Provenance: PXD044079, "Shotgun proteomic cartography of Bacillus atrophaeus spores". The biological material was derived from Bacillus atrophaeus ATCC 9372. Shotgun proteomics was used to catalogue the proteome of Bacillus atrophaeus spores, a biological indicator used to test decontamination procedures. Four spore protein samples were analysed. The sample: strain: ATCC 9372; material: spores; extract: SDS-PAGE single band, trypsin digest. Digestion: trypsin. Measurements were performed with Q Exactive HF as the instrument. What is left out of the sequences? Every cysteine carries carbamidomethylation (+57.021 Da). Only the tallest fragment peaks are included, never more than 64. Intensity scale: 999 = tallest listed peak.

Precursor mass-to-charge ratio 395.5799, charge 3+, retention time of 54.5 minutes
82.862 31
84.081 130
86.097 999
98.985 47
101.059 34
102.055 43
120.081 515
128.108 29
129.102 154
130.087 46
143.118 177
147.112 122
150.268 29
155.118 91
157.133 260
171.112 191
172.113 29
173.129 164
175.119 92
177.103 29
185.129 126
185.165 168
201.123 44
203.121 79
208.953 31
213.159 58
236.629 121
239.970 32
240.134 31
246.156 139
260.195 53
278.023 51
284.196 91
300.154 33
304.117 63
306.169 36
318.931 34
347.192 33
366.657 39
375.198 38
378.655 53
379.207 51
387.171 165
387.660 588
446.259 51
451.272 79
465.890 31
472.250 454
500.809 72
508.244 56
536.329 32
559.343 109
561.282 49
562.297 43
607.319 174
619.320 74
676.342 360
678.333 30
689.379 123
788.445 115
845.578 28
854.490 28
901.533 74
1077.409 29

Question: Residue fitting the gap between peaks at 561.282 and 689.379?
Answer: The residue mass of lysine (K) is 128.095, which matches the gap of 128.097.

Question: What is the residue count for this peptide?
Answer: The peptide is 11 residues long.

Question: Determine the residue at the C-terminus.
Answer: Lysine, K.

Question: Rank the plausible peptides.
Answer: LAVLVKDVAEK (very strong, 99%)

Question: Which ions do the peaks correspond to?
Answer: Imm-K-NH3 = 84.081, Imm-L/I = 86.097, Imm-E = 102.055, y1-H2O = 129.102, y1-NH3 = 130.087, y1 = 147.112, a2 = 157.133, b2 = 185.129, b3 = 284.196, int VAE = 300.154, y3 = 347.192, y4 = 446.259, y8 2+ = 451.272, y9 2+ = 500.809, y10 2+ = 536.329, y5 = 561.282, y6 = 689.379, y7 = 788.445, y8 = 901.533

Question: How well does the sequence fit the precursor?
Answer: m/z (calc) = 395.5798; error = +0.2 ppm.

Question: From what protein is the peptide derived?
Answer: Glycine--tRNA ligase beta subunit (glyS, A0ABM5LYU8), residues 54 to 64.

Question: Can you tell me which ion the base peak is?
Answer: Ion: Imm-L/I. m/z: 86.097. Corresponds to the immonium ion of leucine or isoleucine.

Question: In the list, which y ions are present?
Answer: y1, y3, y4, y5, y6, y7, y8, y9 and y10.